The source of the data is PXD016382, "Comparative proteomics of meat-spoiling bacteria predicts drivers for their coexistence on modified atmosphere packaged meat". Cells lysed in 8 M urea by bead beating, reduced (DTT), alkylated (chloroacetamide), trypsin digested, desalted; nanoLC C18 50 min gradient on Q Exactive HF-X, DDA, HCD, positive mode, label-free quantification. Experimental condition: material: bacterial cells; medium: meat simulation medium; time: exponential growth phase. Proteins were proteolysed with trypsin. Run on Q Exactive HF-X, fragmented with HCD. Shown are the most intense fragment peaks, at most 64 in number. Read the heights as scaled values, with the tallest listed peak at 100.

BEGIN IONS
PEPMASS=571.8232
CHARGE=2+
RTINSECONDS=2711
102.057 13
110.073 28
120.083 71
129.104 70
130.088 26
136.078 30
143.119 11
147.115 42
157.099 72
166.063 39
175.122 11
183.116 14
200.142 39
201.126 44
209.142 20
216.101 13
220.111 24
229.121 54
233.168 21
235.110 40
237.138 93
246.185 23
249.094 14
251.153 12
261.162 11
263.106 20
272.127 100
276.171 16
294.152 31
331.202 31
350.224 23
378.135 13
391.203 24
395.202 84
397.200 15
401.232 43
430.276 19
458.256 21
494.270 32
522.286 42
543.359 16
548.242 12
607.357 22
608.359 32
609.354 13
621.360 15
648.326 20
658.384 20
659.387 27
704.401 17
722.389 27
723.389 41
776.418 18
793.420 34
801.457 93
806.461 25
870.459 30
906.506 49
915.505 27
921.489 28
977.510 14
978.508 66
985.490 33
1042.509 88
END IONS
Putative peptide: VHLGN[+0.9840]FVEVK
Confidence: fairly high
Modified residues: deamidation on N5; Molecular formula: C53H83N13O15; Calculated monoisotopic mass: 1141.6132 Da; Error: +16.3 ppm; Explained intensity: 28%; Backbone bonds with an ion: 5 of 9; Observed mass: 1141.632 Da; Order taken from the database: G4-E8
Fragment ions: {"102.057": "immonium E", "110.073": "immonium H", "120.083": "immonium F", "129.104": "y1-H2O", "130.088": "y1-NH3", "147.115": "y1", "209.142": "a2", "237.138": "b2", "246.185": "y2", "350.224": "b3", "522.286": "y9++", "793.420": "y7", "906.506": "y8", "978.508": "b9-H2O"}